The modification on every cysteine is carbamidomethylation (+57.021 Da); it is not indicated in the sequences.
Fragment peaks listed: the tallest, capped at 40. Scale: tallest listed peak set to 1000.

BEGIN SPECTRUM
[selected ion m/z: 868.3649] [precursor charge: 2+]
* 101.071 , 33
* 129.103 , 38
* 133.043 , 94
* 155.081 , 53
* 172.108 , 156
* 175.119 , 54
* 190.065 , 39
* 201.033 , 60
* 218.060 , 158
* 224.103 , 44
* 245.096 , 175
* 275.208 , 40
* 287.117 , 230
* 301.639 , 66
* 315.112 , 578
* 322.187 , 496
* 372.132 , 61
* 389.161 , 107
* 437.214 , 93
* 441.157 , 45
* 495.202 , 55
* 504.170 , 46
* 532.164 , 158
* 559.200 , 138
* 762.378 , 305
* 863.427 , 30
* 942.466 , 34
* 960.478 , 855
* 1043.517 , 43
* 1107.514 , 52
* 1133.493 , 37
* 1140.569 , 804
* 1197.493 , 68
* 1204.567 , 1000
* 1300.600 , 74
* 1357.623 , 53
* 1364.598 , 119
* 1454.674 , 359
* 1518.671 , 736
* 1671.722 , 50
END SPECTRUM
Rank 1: GCPGCPM[Oxidation]PTPLDDFR, 99%
Chemical formula: C72H110N20O24S3 | Mass error: -0.7 ppm | Bonds covered: 11 of 14 | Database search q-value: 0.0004 | From protein: Fetuin-B (fetub.L, A0A1L8GA27) | Position in protein: 147-161 | Protein's organism: Xenopus laevis | Measured neutral mass: 1734.715 Da | Residues whose order the peaks leave open: G1-C2, P10-D12
Ions assigned:
mz,ion
133.043,immonium C(cam)
155.081,internal PG
175.119,y1
190.065,a2
218.060,b2
245.096,internal PM[Oxidation]
287.117,a3
315.112,b3
322.187,y2
372.132,b4
437.214,y3
504.170,a5
532.164,b5
559.200,internal PGCPM[Oxidation]
762.378,y6
863.427,y7
942.466,y8-18
960.478,y8
1043.517,y9-64
1107.514,y9
1140.569,y10-64
1204.567,y10
1300.600,y11-64
1357.623,y12-64
1364.598,y11
1454.674,y13-64
1518.671,y13

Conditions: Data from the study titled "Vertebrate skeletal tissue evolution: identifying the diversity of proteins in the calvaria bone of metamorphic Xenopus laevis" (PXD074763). The material is from Xenopus laevis. Sample details: material: calvaria bone (frontoparietal); time: stage NF60 (metamorphic tadpole). Enzyme: trypsin. Spectra from Q Exactive HF-X. Peaks come from MaxQuant's processed lists, in which most multiply charged fragments are given as 1+.